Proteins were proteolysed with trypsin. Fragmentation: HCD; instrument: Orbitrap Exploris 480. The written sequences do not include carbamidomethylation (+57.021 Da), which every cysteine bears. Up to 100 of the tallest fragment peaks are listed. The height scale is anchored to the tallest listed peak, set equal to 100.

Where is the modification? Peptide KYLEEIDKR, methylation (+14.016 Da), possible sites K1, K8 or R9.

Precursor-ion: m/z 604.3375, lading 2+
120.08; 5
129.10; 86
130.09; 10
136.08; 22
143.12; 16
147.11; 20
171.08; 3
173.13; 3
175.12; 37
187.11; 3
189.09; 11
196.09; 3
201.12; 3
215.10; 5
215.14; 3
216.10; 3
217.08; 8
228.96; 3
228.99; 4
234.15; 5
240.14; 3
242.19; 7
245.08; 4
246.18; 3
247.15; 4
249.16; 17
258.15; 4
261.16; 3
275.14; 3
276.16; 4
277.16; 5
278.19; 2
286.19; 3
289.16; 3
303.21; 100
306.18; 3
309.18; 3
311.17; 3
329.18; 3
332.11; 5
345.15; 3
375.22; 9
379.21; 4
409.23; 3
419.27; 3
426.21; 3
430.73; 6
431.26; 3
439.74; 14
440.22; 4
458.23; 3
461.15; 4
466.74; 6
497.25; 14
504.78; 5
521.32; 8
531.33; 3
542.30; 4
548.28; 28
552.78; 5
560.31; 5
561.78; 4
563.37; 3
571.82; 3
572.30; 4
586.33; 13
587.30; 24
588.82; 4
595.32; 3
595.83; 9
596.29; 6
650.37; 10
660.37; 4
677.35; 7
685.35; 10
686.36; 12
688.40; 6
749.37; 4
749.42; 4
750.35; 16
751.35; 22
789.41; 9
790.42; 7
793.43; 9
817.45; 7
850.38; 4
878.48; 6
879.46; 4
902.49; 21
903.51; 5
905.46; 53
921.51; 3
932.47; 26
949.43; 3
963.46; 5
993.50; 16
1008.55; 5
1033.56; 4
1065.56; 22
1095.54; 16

The assignment to K1 agrees with y2 at 303.21, b7 at 905.46 and y8 at 1065.56, while the assignment to K8 does not. On the basis of y1 at 175.12, y2 at 303.21 and b7 at 905.46, the site that fits is K1, not R9. The modification lies on K1, hence K[+14.0157]YLEEIDKR.

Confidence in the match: 90%
Peak assignments: 175.12 is y1 | 303.21 is y2 | 531.33 is y4 | 660.37 is y5 | 789.41 is y6 | 902.49 is y7 | 1065.56 is y8 | 306.18 is b2 | 419.27 is b3 | 677.35 is b5 | 790.42 is b6 | 905.46 is b7 | 1033.56 is b8 | 286.19 is y2-NH3 | 289.16 is b2-NH3 | 278.19 is a2 | 595.83 is precursor-NH3 2+ | 136.08 is Y immonium